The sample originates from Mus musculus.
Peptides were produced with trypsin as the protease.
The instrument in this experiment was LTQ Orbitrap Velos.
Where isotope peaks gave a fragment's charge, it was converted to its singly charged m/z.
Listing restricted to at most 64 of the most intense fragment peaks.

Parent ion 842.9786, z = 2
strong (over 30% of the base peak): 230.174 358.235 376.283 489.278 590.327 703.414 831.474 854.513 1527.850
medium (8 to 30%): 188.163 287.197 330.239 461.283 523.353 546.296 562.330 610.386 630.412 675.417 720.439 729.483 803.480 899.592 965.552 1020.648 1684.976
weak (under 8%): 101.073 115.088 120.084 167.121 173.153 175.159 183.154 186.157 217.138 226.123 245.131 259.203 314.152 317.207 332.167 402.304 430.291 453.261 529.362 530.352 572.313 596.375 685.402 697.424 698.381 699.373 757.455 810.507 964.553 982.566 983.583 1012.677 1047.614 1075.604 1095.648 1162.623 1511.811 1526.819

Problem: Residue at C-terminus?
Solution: It is lysine (K).

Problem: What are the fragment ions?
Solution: 376.283 [y1], 523.353 [y2], 610.386 [y3], 757.455 [y4], 854.513 [y5], 982.566 [y6], 1095.648 [y7], 287.197 [b1], 358.235 [b2], 489.278 [b3], 590.327 [b4], 703.414 [b5], 831.474 [b6], 1075.604 [b8], 1162.623 [b9], 964.553 [y6-H2O], 965.552 [y6-NH3], 572.313 [b4-H2O], 685.402 [b5-H2O], 259.203 [a1], 330.239 [a2], 461.283 [a3], 562.330 [a4], 675.417 [a5], 803.480 [a6], 1684.976 [parent], 217.138 [int(PF-CO)], 226.123 [int(QP)], 245.131 [int(PF)], 332.167 [int(PFS)], 101.073 [immonium Q], 120.084 [immonium F], 230.174 [intact tag]

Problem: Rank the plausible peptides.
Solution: {"[TMT6plex]-GAMTLQPFSFK[TMT6plex]": "99%"}

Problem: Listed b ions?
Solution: b1, b2, b3, b4, b5, b6, b8 and b9.

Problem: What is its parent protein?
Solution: Leucine-rich repeat LGI family member 2 (Lgi2, Q8K4Z0), residues 468 to 478.

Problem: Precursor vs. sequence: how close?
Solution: That is an error of +0.2 ppm, since the calculated m/z is 842.9785.

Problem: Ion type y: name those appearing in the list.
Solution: y1, y2, y3, y4, y5, y6 and y7.